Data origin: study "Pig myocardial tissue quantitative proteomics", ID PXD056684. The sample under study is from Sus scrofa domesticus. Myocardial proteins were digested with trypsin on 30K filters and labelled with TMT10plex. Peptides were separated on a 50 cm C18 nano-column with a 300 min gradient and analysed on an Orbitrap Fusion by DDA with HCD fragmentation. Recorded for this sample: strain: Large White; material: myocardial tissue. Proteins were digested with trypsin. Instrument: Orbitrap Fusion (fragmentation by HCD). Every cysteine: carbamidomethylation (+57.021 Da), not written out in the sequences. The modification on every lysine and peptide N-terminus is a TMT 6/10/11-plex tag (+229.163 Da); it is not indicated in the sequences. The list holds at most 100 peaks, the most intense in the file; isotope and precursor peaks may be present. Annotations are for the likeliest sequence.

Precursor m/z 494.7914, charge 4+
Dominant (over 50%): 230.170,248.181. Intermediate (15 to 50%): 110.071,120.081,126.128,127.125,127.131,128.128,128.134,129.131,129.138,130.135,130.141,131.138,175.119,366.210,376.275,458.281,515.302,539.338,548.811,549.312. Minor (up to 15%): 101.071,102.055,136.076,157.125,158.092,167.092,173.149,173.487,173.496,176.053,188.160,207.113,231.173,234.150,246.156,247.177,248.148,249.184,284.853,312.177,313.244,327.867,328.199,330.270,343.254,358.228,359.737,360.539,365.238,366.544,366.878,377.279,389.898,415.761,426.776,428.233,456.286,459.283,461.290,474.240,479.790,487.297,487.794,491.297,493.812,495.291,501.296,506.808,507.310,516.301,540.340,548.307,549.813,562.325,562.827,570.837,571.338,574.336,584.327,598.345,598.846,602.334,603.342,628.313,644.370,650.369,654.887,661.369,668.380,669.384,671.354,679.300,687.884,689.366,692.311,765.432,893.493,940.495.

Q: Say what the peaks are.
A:
- y1+, 376.275
- y2+, 539.338
- y3+, 668.380
- b1+, 358.228
- b2++, 248.148
- b3++, 426.776
- b3+++, 284.853
- b4++, 491.297
- b4+++, 327.867
- b5++, 548.811
- b5+++, 366.210
- b6++, 598.345
- b7++, 654.887
- y3-H2O+, 650.369
- int(KED-H2O), 584.327
- int(KED), 602.334
- immonium Q, 101.071
- immonium E, 102.055
- immonium H, 110.071
- immonium Y, 136.076
- whole tag, 230.170
- tag reporter, 126.128
- tag reporter, 127.125
- tag reporter, 127.131
- tag reporter, 128.128
- tag reporter, 128.134
- tag reporter, 129.131
- tag reporter, 129.138
- tag reporter, 130.135
- tag reporter, 130.141
- tag reporter, 131.138
- whole tag isotope, 231.173
- b4+++ isotope, 328.199
- b5+++ isotope, 366.544
- b5+++ 2nd isotope, 366.878
- y1+ isotope, 377.279
- y2+ isotope, 540.340
- b5++ isotope, 549.312
- b5++ 2nd isotope, 549.813
- b6++ isotope, 598.846
- int(KED) isotope, 603.342
- y3+ isotope, 669.384

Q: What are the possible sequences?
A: QHKEDVLEYK
Certainty: 0.99

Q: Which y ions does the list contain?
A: y1, y2 and y3.